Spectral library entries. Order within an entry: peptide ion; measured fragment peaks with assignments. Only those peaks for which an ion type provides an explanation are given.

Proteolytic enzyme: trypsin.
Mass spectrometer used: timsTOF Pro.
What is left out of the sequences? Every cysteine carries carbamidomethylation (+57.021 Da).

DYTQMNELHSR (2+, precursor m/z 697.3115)
886.414 100 [y7]
755.374 74 [y6]
251.105 47 [a2]
399.215 32 [y3]
549.266 32 [y9-H2O++]
262.154 22 [y2]
1014.476 22 [y8]
490.189 21 [b4-H2O]
279.100 12 [b2]
624.314 12 [y5-NH3]
362.137 11 [b3-H2O]
380.145 11 [b3]
512.294 10 [y4]
623.330 9 [y5-H2O]
508.200 9 [b4]
641.347 9 [y5]
1115.527 9 [y9]
558.274 8 [y9++]
230.114 7 [TQ internal]
868.405 6 [y7-H2O]
753.287 6 [b6]
688.310 6 [precursor-H2O++]
443.709 5 [y7++]
498.740 5 [y8-H2O++]
639.792 5 [y10++]
736.273 4 [b6-NH3]
374.152 4 [QMN internal]
Match probability: 0.99